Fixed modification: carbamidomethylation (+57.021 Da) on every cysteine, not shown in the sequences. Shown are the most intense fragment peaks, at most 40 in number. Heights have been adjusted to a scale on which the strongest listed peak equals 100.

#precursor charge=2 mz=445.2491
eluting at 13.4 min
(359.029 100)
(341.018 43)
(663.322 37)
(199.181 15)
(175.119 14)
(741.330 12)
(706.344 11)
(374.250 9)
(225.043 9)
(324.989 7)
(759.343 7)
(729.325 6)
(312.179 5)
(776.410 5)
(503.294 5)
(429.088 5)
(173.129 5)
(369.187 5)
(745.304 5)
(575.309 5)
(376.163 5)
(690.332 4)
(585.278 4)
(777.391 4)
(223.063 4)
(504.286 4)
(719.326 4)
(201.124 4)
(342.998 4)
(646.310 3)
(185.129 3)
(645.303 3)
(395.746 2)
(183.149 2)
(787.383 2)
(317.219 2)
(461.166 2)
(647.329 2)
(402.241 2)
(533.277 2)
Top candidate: LICTNIR
ID confidence: high, 95%
Modifications: only the fixed ones
Formula: C37H68N12O11S
Calculated monoisotopic mass: 888.4851 Da
Precursor error: -1.7 ppm
Share of listed intensity explained: 22%
Cleavages seen: 5 of 6
Measured neutral mass: 888.484 Da
Order not shown by the fragments: N5-I6
Fragment matches: [(175.119, "y1"), (402.241, "y3"), (503.294, "y4"), (663.322, "y5"), (776.410, "y6"), (585.278, "b5-NH3"), (199.181, "a2")]

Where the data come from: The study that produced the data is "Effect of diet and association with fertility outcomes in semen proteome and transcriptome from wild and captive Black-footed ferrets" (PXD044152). This one is from Mustela nigripes. Conditions of this sample: material: semen (pooled by diet group); method: C18 nanoLC 60 min, Orbitrap Exploris 480, data-dependent acquisition. Proteolysis was carried out with trypsin.